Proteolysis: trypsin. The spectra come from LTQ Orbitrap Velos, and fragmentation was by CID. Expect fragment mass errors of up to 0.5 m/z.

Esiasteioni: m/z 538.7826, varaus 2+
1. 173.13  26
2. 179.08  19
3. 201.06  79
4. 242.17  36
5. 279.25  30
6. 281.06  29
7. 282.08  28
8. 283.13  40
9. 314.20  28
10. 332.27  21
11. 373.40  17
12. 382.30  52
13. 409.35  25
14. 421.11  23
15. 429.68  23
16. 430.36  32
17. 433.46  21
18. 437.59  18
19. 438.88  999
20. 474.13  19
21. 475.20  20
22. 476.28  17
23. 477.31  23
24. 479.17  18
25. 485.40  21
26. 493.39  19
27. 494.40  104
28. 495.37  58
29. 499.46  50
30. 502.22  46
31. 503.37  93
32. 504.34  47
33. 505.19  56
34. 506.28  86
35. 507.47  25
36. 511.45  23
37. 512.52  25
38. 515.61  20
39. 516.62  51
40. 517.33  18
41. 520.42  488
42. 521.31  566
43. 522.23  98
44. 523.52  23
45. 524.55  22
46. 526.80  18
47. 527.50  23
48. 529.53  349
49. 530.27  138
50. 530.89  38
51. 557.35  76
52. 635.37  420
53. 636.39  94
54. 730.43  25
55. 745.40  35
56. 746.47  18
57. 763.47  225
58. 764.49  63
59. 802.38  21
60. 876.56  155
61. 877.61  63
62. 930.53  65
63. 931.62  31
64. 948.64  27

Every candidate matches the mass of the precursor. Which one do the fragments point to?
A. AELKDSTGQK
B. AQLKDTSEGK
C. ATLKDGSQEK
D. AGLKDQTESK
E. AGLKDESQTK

Final answer: A, AELKDSTGQK. b and y ions matched: 17 for A, 9 for B, 5 for C, 6 for D and 6 for E.

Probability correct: 99%
Peak assignments:
- y3 +GQK, 332.27
- y5 +ST, 520.42
- y6 +D, 635.37
- y7 +K, 763.47
- y7^2, 382.30
- y8 +L, 876.56
- y8^2, 438.88
- b2 +AE, 201.06
- b3 +L, 314.20
- b5 +KD, 557.35
- b7 +ST, 745.40
- b8 +G, 802.38
- b9 +Q, 930.53
- y9-H2O^2, 494.40
- a2, 173.13
- y9^2 or y5-NH3, 503.37
- p-H2O^2, 529.53
- y6+i, 636.39
- y7+i, 764.49
- y8+i, 877.61
- b9+i, 931.62